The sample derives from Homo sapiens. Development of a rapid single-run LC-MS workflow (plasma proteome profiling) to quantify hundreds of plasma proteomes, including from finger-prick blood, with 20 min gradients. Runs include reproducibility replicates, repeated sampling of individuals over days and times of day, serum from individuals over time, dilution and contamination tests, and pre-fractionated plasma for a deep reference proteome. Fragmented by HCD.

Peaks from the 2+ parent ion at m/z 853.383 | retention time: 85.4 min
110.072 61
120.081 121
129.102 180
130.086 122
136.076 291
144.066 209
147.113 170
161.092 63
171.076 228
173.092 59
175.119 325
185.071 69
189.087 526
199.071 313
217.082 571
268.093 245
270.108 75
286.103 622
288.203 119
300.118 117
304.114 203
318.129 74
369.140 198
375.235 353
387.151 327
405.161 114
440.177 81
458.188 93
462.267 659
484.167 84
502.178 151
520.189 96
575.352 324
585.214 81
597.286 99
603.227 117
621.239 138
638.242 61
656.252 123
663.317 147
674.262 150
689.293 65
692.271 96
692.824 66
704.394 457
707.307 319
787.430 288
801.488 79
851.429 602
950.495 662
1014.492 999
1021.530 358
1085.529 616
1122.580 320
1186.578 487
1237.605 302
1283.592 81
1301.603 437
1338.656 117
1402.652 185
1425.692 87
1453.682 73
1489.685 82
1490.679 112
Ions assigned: 1014.492 [y8], 950.495 [y8-CH4SO], 462.267 [y4], 286.103 [b3-H2O], 1085.529 [y9], 851.429 [y7], 217.082 [b2], 189.087 [a2], 1186.578 [y10], 704.394 [y6], 1301.603 [y11], 1021.530 [y9-CH4SO], 375.235 [y3], 387.151 [b4-H2O], 175.119 [y1], 575.352 [y5], 1122.580 [y10-CH4SO], 199.071 [b2-H2O], 1237.605 [y11-CH4SO], 136.076 [imm Y], 787.430 [y7-CH4SO], 304.114 [b3], 1402.652 [y12], 502.178 [b5-H2O], 674.262 [b7-H2O], 621.239 [b6], 288.203 [y2], 1338.656 [y12-CH4SO], 603.227 [b6-H2O], 300.118 [internal-TDT-H2O], 405.161 [b4], 1490.679 [y13 isotope], 692.271 [b7], 520.189 [b5], 1425.692 [y13-CH4SO], 1489.685 [y13], 1283.592 [y11-H2O], 318.129 [internal-TDT], 692.824 [y12-H2O^2+], 173.092 [internal-TA]
Call: DTSTDTAYM[Oxidation]ELSSLR
Match probability: 99%
Molecular formula: C69H112N18O30S | Share of listed intensity explained: 80% | Bond coverage: 13 of 14 | Residues the ladder does not order: D1-T2